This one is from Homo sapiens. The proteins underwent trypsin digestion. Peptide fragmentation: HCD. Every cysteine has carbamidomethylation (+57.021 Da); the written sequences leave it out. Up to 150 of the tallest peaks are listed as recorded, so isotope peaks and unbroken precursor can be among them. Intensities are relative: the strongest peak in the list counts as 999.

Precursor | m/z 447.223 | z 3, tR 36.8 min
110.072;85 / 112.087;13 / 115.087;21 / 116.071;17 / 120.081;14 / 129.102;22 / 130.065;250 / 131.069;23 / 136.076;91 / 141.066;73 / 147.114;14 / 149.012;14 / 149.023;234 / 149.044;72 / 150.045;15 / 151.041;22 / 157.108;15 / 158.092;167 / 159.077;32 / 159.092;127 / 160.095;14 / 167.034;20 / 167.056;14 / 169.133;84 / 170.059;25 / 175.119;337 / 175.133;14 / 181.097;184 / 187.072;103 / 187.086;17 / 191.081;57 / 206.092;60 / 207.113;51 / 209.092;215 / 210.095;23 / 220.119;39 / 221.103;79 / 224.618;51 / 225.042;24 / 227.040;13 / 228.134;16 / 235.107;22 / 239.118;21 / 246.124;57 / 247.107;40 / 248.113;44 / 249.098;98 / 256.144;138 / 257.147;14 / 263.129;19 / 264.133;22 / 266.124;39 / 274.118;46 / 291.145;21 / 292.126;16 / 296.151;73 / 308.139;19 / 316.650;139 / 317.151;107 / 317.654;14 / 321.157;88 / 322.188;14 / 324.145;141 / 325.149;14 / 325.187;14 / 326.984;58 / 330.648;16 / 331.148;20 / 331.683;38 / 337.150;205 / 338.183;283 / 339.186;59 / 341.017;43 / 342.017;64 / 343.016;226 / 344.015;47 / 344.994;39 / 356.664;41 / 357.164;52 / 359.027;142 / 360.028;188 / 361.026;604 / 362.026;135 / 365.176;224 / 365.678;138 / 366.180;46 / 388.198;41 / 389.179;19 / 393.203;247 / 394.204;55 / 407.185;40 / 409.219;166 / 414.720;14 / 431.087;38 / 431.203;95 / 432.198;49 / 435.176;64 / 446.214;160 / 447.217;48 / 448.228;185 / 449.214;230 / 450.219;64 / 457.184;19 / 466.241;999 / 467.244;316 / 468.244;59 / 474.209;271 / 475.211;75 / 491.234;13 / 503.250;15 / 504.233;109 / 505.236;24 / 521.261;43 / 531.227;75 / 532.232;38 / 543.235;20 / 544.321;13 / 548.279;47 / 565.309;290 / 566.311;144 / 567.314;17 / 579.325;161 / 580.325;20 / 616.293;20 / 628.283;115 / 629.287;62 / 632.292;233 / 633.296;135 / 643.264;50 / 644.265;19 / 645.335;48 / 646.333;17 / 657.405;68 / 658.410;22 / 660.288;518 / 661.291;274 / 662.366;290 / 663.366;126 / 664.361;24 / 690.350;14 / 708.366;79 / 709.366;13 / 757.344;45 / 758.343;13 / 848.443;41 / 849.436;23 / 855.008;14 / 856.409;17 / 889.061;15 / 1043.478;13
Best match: EPQHWPVQYR
Assignment confidence: confident
Modified residues: none | Monoisotopic mass: 1338.6469 Da | Share of listed intensity explained: 47% | Cleavages seen: 6 of 9 | From protein: Melanoma-associated antigen F1 (MAGEF1, Q9HAY2) | Measured neutral mass: 1338.647 Da
Peaks accounted for: y1 at 175.119, y2 at 338.183, y3 at 466.241, y4 at 565.309, y5 at 662.366, y5²⁺ at 331.683, y6 at 848.443, y1-H2O at 157.108, y1-NH3 at 158.092, y2-NH3 at 321.157, y3-H2O at 448.228, y3-NH3 at 449.214, y4-NH3 at 548.279, y5-NH3 at 645.335, b2-H2O at 209.092, b3-H2O at 337.150, b4-H2O at 474.209, b5-H2O at 660.288, b5-H2O²⁺ at 330.648, b6-H2O at 757.344, b7-H2O at 856.409, internal VQ at 228.134, internal QY-CO at 264.133, internal QH at 266.124, internal QY at 292.126, internal HW-CO at 296.151, internal HW at 324.145, internal PVQ at 325.187, imm(H) at 110.072, imm(R-NH3) at 112.087, imm(Y) at 136.076, imm(W) at 159.092, imm(W)+i at 160.095, b2-H2O+i at 210.095, internal HW+i at 325.149, y2+i at 339.186, y3-NH3+i at 450.219, y3+i at 467.244, y3+2i at 468.244, b4-H2O+i at 475.211, y4+i at 566.311, y4+2i at 567.314, y5-NH3+i at 646.333, b5-H2O+i at 661.291, y5+i at 663.366, b6-H2O+i at 758.343